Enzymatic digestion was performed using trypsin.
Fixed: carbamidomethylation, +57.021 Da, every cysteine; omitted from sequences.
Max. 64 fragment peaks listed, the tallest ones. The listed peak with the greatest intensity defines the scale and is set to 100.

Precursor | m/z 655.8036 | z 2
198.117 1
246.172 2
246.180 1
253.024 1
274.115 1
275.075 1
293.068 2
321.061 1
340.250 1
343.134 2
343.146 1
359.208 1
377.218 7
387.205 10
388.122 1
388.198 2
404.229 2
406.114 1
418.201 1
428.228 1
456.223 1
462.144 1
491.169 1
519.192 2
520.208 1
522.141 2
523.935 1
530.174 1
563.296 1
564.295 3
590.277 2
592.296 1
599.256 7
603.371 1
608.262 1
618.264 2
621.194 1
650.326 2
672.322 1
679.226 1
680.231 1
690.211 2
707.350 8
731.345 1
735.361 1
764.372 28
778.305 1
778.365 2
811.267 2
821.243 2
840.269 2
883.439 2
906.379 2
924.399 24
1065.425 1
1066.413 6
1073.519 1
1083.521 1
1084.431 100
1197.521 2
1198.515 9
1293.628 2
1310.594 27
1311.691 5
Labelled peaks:
* 246.180 = y2 +VK
* 377.218 = y3 +M
* 563.296 = y4 +W
* 650.326 = y5 +S
* 707.350 = y6 +G
* 764.372 = y7 +G
* 924.399 = y8 +C
* 1084.431 = y9 +C
* 1197.521 = y10 +I
* 599.256 = y10(2+)
* 387.205 = b3 +IIC
* 1065.425 = b9
* 906.379 = y8-18
* 1066.413 = y9-18
* 359.208 = a3
* 1310.594 = p
* 274.115 = internal SW
* 491.169 = internal ICCG
Sequence: IICCGGSWMVK
Estimated confidence: high
Mods: only the fixed ones; Molecular formula: C56H91N15O15S3; Calculated monoisotopic mass: 1309.5981 Da; Backbone bonds with an ion: 9 of 10; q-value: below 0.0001; Residues the ladder does not order: V10-K11